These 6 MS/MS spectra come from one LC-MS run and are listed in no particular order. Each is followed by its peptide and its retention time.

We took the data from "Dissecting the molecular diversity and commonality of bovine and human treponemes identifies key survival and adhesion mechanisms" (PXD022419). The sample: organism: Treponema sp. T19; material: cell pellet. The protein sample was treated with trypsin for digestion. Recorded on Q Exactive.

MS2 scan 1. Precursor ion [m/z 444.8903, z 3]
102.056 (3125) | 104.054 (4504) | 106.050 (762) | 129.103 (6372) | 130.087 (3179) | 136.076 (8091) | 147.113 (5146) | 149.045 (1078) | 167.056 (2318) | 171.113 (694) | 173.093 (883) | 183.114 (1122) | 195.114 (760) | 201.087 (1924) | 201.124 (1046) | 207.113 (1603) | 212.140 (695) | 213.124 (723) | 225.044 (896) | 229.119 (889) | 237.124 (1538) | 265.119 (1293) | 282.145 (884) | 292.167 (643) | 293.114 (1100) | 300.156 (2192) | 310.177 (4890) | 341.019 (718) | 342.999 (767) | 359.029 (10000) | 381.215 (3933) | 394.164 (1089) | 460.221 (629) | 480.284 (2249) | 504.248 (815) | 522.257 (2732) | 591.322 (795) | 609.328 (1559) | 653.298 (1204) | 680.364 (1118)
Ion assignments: 147.113: y1+ | 310.177: y2+ | 381.215: y3+ | 480.284: y4+ | 609.328: y5+ | 680.364: y6+ | 522.257: b4+ | 653.298: b5+ | 129.103: y1-H2O+ | 130.087: y1-NH3+ | 292.167: y2-H2O+ | 212.140: b2-H2O+ | 213.124: b2-NH3+ | 504.248: b4-H2O+ | 171.113: int(VA) | 173.093: int(AE-CO) | 201.087: int(AE) | 201.124: int(EV-CO) | 229.119: int(EV) | 237.124: int(TY-CO) | 265.119: int(TY) | 282.145: int(AEV-H2O) | 293.114: int(YE) | 300.156: int(AEV) | 394.164: int(TYE) | 102.056: imm(E) | 104.054: imm(M) | 136.076: imm(Y)
Candidates:
1. KTYEMAEVAYK (99%)
Recorded at 32.5 min

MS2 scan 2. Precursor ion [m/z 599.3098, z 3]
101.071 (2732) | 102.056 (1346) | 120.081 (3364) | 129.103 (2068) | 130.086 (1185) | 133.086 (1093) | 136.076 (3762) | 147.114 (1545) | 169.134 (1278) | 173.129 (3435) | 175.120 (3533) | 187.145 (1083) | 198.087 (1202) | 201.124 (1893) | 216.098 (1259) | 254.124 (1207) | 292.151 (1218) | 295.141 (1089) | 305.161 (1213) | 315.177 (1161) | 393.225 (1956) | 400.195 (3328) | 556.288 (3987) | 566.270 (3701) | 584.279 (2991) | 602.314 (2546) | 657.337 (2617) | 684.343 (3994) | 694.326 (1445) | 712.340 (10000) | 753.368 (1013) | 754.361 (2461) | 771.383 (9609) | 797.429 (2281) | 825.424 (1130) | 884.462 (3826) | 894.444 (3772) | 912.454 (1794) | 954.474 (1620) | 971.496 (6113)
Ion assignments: 175.120: y1+ | 393.225: y3+ | 556.288: y4+ | 657.337: y5+ | 771.383: y6+ | 884.462: y7+ | 971.496: y8+ | 400.195: b3+ | 584.279: b5+ | 712.340: b6+ | 825.424: b7+ | 912.454: b8+ | 305.161: y2-NH3+ | 753.368: y6-H2O+ | 954.474: y8-NH3+ | 254.124: b2-NH3+ | 566.270: b5-H2O+ | 694.326: b6-H2O+ | 894.444: b8-H2O+ | 684.343: a6+ | 797.429: a7+ | 173.129: int(IS-CO) | 198.087: int(SQ-H2O) | 201.124: int(IS) | 216.098: int(SQ) | 101.071: imm(Q) | 102.056: imm(E) | 120.081: imm(F) | 136.076: imm(Y)
Candidates:
1. NREPSQISINTYAFR (99%)
Recorded at 75.5 min

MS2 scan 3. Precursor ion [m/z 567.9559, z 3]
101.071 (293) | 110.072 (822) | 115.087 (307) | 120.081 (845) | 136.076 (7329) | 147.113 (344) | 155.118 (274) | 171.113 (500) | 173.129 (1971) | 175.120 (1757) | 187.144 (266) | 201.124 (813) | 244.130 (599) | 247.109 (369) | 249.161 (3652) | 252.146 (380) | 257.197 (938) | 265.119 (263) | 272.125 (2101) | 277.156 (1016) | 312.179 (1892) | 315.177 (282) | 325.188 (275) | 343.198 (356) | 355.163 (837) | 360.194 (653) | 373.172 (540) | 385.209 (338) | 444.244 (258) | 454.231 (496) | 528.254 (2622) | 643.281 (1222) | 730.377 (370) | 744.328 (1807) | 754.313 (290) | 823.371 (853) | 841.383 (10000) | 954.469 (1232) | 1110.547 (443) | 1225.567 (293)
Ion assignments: 175.120: y1+ | 312.179: y2+ | 528.254: y4+ | 643.281: y5+ | 744.328: y6+ | 841.383: y7+ | 954.469: y8+ | 1110.547: y10+ | 277.156: b2+ | 823.371: y7-H2O+ | 360.194: b3-H2O+ | 730.377: b7-H2O+ | 249.161: a2+ | 173.129: int(TV-CO) | 201.124: int(TV) | 247.109: int(YT-H2O) | 265.119: int(YT) | 272.125: int(VDG) | 373.172: int(TVDG) | 385.209: int(DGVI) | 110.072: imm(H) | 136.076: imm(Y)
Candidates:
1. LYTVDGVIPTDSEHR (99%)
Recorded at 45.3 min

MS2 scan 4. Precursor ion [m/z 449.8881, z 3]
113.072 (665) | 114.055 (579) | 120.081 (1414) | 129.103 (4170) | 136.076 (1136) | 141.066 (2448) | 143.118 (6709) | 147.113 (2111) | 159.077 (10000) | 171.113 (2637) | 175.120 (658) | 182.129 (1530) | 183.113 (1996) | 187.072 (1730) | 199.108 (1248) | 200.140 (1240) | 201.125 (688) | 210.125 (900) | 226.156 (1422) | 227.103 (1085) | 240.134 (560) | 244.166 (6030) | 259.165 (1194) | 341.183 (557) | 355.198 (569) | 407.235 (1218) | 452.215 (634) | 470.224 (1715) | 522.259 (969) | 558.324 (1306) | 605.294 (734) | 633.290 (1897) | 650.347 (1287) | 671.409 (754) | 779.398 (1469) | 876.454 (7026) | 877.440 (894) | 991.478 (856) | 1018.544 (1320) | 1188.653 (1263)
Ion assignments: 147.113: y1+ | 244.166: y2+ | 407.235: y3+ | 522.259: y4+ | 650.347: y5+ | 779.398: y6+ | 876.454: y7+ | 991.478: y8+ | 187.072: b2+ | 129.103: y1-H2O+ | 226.156: y2-H2O+ | 159.077: a2+ | 143.118: int(GL-CO) | 171.113: int(GL) | 199.108: int(PE-CO) | 227.103: int(PE) | 355.198: int(PEK) | 470.224: int(DPEK) | 633.290: int(PEKDY) | 136.076: imm(Y)
Candidates:
1. DAGLDPEKDYPK (99%)
Recorded at 33.8 min

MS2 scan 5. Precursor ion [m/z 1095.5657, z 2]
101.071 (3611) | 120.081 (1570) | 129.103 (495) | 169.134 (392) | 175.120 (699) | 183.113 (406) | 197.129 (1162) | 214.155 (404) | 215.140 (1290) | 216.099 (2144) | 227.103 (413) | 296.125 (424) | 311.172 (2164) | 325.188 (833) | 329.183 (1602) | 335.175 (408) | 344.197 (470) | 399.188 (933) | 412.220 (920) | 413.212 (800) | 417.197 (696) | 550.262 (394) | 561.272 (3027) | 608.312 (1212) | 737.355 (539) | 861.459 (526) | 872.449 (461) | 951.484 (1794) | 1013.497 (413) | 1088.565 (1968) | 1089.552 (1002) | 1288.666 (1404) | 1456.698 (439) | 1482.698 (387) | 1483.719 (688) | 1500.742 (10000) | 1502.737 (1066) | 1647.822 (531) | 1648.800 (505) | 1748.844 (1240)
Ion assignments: 175.120: y1+ | 608.312: y5+ | 737.355: y6+ | 951.484: y8+ | 1088.565: y9+ | 1288.666: y11+ | 1500.742: y13+ | 1647.822: y14+ | 1748.844: y15+ | 329.183: b3+ | 1483.719: y13-NH3+ | 183.113: b2-H2O+ | 311.172: b3-H2O+ | 197.129: int(IT-H2O) | 215.140: int(IT) | 216.099: int(SQ) | 550.262: int(PDTVH) | 101.071: imm(Q) | 120.081: imm(F)
Candidates:
1. LSQITFPDTVHTIETNAFR (99%)
Recorded at 89.0 min

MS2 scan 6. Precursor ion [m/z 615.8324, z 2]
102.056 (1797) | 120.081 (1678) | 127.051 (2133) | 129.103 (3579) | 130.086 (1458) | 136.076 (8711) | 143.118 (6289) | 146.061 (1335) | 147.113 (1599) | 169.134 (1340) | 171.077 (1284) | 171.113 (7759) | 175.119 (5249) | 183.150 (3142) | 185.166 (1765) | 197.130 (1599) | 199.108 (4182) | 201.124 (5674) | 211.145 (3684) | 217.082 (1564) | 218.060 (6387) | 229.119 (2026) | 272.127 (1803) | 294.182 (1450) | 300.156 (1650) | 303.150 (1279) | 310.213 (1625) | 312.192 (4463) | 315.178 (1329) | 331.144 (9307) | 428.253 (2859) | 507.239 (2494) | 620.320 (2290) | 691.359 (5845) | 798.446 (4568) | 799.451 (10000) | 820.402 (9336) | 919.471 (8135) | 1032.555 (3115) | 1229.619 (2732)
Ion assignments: 175.119: y1+ | 507.239: y4+ | 620.320: y5+ | 691.359: y6+ | 820.402: y7+ | 919.471: y8+ | 1032.555: y9+ | 199.108: b2+ | 312.192: b3+ | 294.182: b3-H2O+ | 171.113: a2+ | 300.156: int(VEA) | 310.213: int(PLV) | 102.056: imm(E)
Candidates:
1. TPLVEALATC[+57.0215]R (99%)
Recorded at 49.7 min